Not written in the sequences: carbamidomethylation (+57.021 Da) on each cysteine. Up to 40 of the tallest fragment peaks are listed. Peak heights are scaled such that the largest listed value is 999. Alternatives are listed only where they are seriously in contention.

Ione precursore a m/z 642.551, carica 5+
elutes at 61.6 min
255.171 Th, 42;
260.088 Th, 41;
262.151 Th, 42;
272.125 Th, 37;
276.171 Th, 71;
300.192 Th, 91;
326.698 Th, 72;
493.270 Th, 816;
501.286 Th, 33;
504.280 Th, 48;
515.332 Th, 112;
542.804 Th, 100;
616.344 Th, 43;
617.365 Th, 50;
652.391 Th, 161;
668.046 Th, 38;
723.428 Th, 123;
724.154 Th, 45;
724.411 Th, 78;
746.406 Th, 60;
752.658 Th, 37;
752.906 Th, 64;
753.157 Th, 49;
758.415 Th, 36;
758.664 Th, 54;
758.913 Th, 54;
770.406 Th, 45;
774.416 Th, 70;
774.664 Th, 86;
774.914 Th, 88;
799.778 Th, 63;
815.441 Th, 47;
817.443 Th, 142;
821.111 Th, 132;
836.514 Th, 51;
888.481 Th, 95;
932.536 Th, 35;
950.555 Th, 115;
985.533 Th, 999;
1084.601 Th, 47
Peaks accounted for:
mz,ion
515.332,y4+
652.391,y5+ +H
326.698,y5++
723.428,y6+ +A
836.514,y7+ +L
950.555,y8+ +N
932.536,y16++
821.111,y21+++
260.088,internal SDG
272.125,internal DGV
Best candidate: LSDGVFKPDTFHGLKNLM(ox)QLNLAHNILR isolated at M+1 (probable, 85%)
Modifications: oxidation on M18
Elemental formula: C144H231N41O40S
Calculated mass: 3206.7023 Da
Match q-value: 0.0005
From protein: Prolargin (PRELP, P51888)
Species: Homo sapiens

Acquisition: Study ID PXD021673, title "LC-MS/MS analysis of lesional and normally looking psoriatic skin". The sample was obtained from Homo sapiens. Conditions of this sample: material: healthy skin; clinical group: healthy volunteer. Protein digestion was performed with trypsin. Recorded with HCD fragmentation (instrument: Q Exactive).